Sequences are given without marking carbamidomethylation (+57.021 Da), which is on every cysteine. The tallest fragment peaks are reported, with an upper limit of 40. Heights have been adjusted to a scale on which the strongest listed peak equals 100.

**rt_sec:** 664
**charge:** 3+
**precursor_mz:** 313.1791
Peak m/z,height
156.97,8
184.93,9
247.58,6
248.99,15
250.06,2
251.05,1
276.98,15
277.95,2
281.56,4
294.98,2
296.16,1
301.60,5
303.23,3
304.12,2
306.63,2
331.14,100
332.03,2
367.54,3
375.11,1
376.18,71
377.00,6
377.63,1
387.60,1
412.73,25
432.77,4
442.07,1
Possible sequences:
1) LYVSSGRR (likely, 75%)
Precursor neutral mass: 936.515 Da
Peaks accounted for:
ion	m/z
y2+	331.14
y5++	281.56
y7++	412.73
b2+	276.98
b3+	376.18
a2+	248.99
b3+ isotope	377.00

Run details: Species sampled: Mus musculus. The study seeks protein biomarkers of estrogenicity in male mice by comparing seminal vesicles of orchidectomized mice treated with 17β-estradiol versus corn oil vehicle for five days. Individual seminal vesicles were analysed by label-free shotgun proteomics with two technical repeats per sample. Sample details: strain: CD-1; material: seminal vesicle; health: orchidectomized; treatment: vehicle (corn oil); time: 5 days daily injection, 24 h after last dose. Protease: trypsin. Analysis was carried out on LTQ Orbitrap Velos. Fragment tolerance: 0.5 m/z.